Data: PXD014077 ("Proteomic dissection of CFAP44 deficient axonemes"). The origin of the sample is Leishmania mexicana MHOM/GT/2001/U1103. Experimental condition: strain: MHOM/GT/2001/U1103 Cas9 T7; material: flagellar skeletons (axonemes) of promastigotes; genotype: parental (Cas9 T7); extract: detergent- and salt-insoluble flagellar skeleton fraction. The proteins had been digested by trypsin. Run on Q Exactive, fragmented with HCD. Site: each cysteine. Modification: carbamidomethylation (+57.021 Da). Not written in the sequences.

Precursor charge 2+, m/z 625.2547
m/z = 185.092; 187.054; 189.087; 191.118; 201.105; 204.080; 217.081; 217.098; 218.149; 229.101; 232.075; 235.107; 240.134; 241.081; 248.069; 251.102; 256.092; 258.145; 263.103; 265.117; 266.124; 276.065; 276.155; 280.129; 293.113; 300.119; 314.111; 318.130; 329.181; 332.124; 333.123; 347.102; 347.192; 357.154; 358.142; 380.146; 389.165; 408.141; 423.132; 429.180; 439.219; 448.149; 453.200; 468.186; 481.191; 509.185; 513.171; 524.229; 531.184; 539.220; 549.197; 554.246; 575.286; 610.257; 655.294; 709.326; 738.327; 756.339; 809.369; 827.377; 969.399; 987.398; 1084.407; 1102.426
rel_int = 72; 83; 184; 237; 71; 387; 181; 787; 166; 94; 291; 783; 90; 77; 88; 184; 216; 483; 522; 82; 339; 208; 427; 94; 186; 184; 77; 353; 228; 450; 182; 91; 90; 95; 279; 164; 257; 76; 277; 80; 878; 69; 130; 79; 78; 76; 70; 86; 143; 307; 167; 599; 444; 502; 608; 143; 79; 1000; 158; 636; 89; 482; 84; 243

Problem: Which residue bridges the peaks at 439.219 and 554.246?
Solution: Peak-to-peak difference 115.027; matches aspartate (D), residue mass 115.027.

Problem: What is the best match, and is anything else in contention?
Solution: FDCATTDYEK
Estimated confidence: almost certain, 99%

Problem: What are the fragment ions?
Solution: internal-TD-CO at 189.087 | internal-CA-CO at 204.080 | internal-TD at 217.081 | internal-CA at 232.075 | a2 at 235.107 | internal-DC-CO at 248.069 | y2-H2O at 258.145 | b2 at 263.103 | internal-YE-CO at 265.117 | internal-DC at 276.065 | y2 at 276.155 | internal-YE at 293.113 | internal-TTD-H2O at 300.119 | internal-TTD at 318.130 | internal-CAT at 333.123 | internal-DCA at 347.102 | internal-TDY at 380.146 | internal-ATTD at 389.165 | internal-DYE at 408.141 | b3 at 423.132 | y3 at 439.219 | internal-DCAT at 448.149 | internal-TTDY at 481.191 | internal-TDYE at 509.185 | y4 at 554.246 | y5 at 655.294 | y6-H2O at 738.327 | y6 at 756.339 | y7-H2O at 809.369 | y7 at 827.377 | y8-H2O at 969.399 | y8 at 987.398 | y9 at 1102.426

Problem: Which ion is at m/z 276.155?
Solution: Assignment for m/z 276.155: y2, i.e. the last 2 residues (EK), charge 1+.

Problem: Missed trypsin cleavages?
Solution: None present.